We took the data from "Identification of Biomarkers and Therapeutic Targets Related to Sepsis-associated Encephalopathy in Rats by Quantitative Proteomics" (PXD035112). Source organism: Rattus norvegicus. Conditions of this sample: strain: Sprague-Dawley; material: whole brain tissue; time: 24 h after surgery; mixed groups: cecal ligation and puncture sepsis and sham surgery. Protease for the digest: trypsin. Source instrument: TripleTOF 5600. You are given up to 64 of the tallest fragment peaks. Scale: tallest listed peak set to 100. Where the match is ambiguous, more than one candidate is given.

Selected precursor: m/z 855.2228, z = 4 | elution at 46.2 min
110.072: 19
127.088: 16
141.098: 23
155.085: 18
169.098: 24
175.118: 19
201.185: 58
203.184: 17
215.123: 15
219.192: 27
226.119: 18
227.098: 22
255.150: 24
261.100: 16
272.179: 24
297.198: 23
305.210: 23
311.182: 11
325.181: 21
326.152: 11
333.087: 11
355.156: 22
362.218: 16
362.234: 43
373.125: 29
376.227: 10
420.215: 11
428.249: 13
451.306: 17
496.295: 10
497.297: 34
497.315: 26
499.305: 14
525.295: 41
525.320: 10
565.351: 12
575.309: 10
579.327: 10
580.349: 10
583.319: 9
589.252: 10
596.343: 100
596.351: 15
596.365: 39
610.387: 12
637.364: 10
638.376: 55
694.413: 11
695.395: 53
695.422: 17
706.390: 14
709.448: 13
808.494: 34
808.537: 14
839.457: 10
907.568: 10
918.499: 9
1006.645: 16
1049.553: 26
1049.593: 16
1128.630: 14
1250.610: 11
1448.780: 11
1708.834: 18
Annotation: {"175.118": "y1 +R", "499.305": "y5", "596.351": "y6 +P", "709.448": "y7 +I", "808.494": "y8 +V", "907.568": "y9 +V", "1006.645": "y10 +V", "1128.630": "y18++", "362.234": "b1 +[+304.2054]-G", "525.295": "b2 +Y", "638.376": "b3 +L", "695.395": "b4 +G", "1049.553": "b7 +PEQ", "255.150": "y2-NH3", "579.327": "y6-NH3", "497.297": "a2", "610.387": "a3", "226.119": "internal PAG", "333.087": "internal GC[+57.0215]D", "918.499": "internal PDC[+57.0215]LK[+304.2054]", "305.210": "cleaved tag"}
Leading candidate: [+304.2054]-GYLGPEQLPDC[+57.0215]LK[+304.2054]GC[+57.0215]DVVVIPAGVPR
Match probability: 0.99
Molecular formula: C138[13C]14H249N39[15N]2O43S2
Intensity explained: 37%
Bonds covered: 13 of 25
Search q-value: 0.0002
Precursor neutral mass: 3416.862 Da